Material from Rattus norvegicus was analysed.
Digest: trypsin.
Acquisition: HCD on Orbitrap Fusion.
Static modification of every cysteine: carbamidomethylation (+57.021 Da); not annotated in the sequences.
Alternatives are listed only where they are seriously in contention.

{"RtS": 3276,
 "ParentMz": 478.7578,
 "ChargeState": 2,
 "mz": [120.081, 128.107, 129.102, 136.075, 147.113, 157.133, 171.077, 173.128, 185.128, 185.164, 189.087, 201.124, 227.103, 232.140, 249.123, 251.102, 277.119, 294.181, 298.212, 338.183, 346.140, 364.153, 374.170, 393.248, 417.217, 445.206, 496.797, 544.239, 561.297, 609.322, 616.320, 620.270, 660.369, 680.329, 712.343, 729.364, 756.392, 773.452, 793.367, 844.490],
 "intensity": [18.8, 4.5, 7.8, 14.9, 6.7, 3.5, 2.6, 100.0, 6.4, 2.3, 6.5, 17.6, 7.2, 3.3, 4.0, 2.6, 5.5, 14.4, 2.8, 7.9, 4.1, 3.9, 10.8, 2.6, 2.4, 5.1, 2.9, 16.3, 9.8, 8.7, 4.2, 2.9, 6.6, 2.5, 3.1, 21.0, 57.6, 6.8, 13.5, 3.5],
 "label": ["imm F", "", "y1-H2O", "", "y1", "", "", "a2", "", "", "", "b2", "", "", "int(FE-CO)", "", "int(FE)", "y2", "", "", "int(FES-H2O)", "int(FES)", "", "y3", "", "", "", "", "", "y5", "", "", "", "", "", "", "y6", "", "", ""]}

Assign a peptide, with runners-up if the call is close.
* TVFESVFK (good, 95%)

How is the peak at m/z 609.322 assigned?
At m/z 609.322 the ion is y5, which denotes the last 5 residues (ESVFK), charge 1+.

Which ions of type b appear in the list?
b2.

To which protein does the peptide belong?
CD48 antigen (Cd48, P10252), residues 74 to 81.